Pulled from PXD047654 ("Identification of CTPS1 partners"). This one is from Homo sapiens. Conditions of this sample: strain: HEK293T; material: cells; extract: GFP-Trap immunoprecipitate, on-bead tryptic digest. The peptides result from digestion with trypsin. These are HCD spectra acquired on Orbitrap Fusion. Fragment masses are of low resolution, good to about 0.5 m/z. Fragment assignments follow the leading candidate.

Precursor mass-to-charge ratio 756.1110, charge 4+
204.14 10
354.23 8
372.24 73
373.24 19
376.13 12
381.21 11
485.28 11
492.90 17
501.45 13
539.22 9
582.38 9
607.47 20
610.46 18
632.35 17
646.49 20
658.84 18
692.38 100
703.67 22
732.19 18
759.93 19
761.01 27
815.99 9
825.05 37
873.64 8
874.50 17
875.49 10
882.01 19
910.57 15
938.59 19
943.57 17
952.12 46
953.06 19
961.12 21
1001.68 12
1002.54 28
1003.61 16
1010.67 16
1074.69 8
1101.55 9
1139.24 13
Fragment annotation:
204.14,y2
354.23,y4-H2O or b8++
372.24,y4
373.24,y4 M+1
485.28,y5
607.47,b19+++
632.35,y6
646.49,b13++
732.19,b15++
759.93,b23+++
761.01,b16++
815.99,b17-H2O++
825.05,b17++
874.50,y8
875.49,y8 M+1
882.01,b18++
910.57,b19++
952.12,b20-H2O++
961.12,b20++
1001.68,b21-H2O++
1002.54,y9
1003.61,y9 M+1
1010.67,b21++
1074.69,b22++
1101.55,y10
1139.24,b23++
Proposed peptide: GRGGPPGQFHDNAN[Deamidated]GGQNGTVQEIM[Oxidation]IPAGK
ID confidence: likely, 75%
Other possibilities: GRGGPPGQFHDN[Deamidated]ANGGQNGTVQEIM[Oxidation]IPAGK (unlikely, 5%); anything else (unlikely, 20%)
Positional isomers that this scan does not fully resolve.
Neutral mass: 3020.415 Da